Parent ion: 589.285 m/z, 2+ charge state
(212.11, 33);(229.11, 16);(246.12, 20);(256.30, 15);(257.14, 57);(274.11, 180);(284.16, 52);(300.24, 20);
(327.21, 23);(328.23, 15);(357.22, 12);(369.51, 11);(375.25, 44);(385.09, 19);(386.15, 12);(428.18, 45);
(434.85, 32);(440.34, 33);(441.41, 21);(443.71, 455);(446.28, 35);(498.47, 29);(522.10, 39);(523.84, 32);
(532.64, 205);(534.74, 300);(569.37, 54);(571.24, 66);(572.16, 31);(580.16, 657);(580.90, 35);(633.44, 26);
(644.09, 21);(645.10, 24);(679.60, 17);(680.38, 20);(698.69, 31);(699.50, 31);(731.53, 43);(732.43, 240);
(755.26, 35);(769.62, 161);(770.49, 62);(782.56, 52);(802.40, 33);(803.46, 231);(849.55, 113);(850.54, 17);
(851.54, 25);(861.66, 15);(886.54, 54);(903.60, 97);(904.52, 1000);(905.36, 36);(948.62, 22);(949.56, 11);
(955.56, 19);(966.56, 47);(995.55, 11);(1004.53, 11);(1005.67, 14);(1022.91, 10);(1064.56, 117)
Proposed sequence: IC(cam)TAYELDGK(+8)
Assignment confidence: 99%
Chemical formula: C44[13C]6H80N10[15N]2O18S
Cleavages seen: 8 of 9
Neutral mass: 1176.555 Da
Assigned peaks:
212.11 → y2
246.12 → a2
274.11 → b2
327.21 → y3
357.22 → b3-H2O
375.25 → b3
428.18 → b4-H2O
440.34 → y4
443.71 → y8-H2O^2
446.28 → b4
532.64 → y9^2
569.37 → y5
580.16 → precursor-H2O^2
732.43 → y6
803.46 → y7
851.54 → b7
886.54 → y8-H2O
904.52 → y8
905.36 → y8+i
966.56 → b8
1064.56 → y9

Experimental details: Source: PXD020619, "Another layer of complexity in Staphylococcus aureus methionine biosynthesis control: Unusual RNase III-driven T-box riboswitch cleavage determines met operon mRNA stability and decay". The biological material was derived from Staphylococcus aureus subsp. aureus str. Newman. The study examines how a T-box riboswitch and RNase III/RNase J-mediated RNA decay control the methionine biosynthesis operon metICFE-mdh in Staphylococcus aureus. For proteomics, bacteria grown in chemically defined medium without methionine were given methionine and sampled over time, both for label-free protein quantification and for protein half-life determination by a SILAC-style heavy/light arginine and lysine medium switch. Glass-bead lysis, TCEP reduction, iodoacetamide alkylation, tryptic in-solution digest, C18 ZipTip desalting; nanoLC (20 cm C18, 180 min acetonitrile gradient) on Orbitrap Elite/Velos Pro, full scan at 60,000 resolution, top-20 CID MS/MS in ion trap. Sample conditions: strain: Newman; material: cells; medium: chemically defined medium without methionine; treatment: methionine addition after methionine deprivation; dose: 10 mM methionine. Digestion: trypsin. Expect fragment mass errors of up to 0.5 m/z.